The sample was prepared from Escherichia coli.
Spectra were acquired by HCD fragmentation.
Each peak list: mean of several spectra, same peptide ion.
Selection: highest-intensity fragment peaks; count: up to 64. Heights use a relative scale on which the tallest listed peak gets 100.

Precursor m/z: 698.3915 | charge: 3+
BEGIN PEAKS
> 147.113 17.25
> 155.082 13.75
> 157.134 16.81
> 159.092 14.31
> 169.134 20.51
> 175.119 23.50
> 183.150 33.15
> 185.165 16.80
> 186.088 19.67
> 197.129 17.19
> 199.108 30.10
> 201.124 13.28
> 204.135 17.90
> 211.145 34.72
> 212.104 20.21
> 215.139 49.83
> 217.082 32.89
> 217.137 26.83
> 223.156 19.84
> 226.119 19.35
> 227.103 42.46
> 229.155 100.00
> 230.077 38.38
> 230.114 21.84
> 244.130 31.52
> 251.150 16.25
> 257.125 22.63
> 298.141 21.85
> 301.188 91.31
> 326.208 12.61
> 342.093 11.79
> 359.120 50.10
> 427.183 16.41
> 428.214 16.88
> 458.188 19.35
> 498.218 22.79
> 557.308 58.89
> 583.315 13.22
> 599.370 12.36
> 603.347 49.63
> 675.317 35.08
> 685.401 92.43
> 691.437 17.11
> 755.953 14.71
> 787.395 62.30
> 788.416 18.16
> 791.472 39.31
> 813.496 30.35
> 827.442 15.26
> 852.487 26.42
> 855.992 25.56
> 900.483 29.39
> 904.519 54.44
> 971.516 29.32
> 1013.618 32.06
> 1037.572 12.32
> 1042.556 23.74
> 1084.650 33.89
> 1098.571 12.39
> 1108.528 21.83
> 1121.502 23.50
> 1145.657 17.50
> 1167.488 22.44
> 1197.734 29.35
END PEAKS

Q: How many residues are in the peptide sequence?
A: A total of 21 residues.

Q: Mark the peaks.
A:
175.12,y1
685.40,y7
813.50,y8
1013.62,y10
1084.65,y11
1197.73,y12
599.37,y12^2
691.44,y14^2
755.95,y15^2
791.47,y16^2
855.99,y17^2
904.52,y18^2
603.35,y18^3
226.12,int. PAG
298.14,int. PEA
427.18,int. PEAE
498.22,int. PEAEA

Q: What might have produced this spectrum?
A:
#1 GDIPEAEAILASIKPAGVVSR, probability 99%